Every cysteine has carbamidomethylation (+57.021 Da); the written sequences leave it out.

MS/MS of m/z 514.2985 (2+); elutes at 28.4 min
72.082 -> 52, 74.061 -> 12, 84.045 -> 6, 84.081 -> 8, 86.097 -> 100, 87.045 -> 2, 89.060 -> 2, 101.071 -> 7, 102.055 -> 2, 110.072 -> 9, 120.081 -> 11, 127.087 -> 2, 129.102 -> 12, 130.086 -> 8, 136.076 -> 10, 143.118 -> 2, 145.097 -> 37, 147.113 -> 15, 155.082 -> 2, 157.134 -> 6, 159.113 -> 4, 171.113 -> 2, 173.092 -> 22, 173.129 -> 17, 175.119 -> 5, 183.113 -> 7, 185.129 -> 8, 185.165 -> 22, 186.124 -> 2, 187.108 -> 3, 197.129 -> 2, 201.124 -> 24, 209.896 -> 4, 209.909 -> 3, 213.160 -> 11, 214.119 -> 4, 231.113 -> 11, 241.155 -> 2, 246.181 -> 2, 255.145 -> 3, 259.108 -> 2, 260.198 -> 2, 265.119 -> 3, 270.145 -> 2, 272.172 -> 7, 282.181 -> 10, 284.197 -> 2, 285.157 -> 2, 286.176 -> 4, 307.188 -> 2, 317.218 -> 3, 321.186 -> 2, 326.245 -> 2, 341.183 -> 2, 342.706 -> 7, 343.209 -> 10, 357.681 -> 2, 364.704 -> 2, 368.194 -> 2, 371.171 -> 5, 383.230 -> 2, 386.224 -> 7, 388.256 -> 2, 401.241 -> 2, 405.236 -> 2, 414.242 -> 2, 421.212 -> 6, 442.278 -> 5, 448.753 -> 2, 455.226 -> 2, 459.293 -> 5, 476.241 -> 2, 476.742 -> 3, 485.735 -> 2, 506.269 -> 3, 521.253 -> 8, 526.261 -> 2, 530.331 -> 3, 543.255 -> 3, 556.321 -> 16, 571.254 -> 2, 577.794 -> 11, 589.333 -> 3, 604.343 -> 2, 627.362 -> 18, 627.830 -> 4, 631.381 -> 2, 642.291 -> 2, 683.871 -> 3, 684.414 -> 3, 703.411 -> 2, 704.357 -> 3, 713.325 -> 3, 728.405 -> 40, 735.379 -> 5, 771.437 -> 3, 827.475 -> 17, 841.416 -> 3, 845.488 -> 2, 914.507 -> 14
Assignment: ISVTANVAPR (high)
Modifications: none
Chemical formula: C44H78N14O14
Share of listed intensity explained: 60%
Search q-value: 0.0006
Organism: Cupriavidus necator
Measured neutral mass: 1026.582 Da
Order taken from the database: none
Identified fragments: y1 = 175.119, y2 = 272.172, y3 = 343.209, y4 = 442.278, y5 = 556.321, y6 = 627.362, y7 = 728.405, y7^2 = 364.704, y8 = 827.475, y8^2 = 414.242, y9 = 914.507, b2 = 201.124, b4 = 401.241, y2-17 = 255.145, y8-18^2 = 405.236, y9-18^2 = 448.753, b2-18 = 183.113, b3-18 = 282.181, b4-18 = 383.230, a2 = 173.129, VA-28 internal = 143.118, TA-28 internal = 145.097, TA-18 internal = 155.082, SV-28 internal = 159.113, VA internal = 171.113, TA internal = 173.092, NV-28 internal = 186.124, SV internal = 187.108, NV internal = 214.119, ANV internal = 285.157, V immonium = 72.082, T immonium = 74.061, L/I immonium = 86.097

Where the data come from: Sample source (organism): Cupriavidus necator H16. Experimental condition: strain: H16 (DSM 428); genome: GCA_000009285.2; material: whole cells; setting: chemostat steady state; medium: minimal medium, ammonium limitation (fructose carbon source); dilution rate: 0.25 per hour. Proteins were digested with trypsin. Setup: Q Exactive HF, HCD.